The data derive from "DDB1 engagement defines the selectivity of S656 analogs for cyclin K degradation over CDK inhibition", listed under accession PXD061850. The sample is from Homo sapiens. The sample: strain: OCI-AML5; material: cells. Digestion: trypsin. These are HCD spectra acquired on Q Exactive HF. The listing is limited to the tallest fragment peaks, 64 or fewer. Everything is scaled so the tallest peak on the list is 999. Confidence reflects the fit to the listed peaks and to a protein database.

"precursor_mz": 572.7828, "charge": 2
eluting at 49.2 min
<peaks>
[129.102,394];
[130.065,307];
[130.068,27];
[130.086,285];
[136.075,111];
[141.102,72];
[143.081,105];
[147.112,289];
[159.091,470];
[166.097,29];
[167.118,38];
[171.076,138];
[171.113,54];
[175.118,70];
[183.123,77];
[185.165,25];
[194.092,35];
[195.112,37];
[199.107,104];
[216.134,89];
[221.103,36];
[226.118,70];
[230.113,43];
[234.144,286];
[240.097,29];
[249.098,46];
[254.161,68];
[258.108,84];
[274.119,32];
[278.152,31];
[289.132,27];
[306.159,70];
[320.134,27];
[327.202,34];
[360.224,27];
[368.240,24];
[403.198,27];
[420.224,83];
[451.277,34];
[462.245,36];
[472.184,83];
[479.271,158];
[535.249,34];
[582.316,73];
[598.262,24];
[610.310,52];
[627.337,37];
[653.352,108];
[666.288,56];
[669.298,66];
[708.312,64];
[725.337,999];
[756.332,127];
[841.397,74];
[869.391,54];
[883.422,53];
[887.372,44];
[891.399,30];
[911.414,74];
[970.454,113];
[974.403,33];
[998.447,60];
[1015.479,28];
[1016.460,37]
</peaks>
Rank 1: [Delta:H(2)C(2)]-RAPQMDWSK
Confidence: fairly high, 90%
Mods: an acetaldehyde adduct on the N-terminus
Source protein: Na(+)/H(+) exchange regulatory cofactor NHE-RF1 (NHERF1, O14745)
Position in protein: 342-350
Protein's organism: Homo sapiens
Observed mass: 1143.551 Da
Fragment ions:
- y1, 147.11
- y2, 234.14
- y3, 420.22
- y4, 535.25
- y5, 666.29
- y7, 891.40
- b1, 183.12
- b2, 254.16
- b4, 479.27
- b5, 610.31
- b6, 725.34
- b7, 911.41
- b8, 998.45
- y1-H2O, 129.10
- y1-NH3, 130.09
- y2-H2O, 216.13
- y3-NH3, 403.20
- b4-NH3, 462.25
- b6-NH3, 708.31
- a4, 451.28
- a5, 582.32
- a7, 883.42
- a8, 970.45
- internal-PQ, 226.12
- internal-WS, 274.12
- internal-PQMD, 472.18
- immonium W, 159.09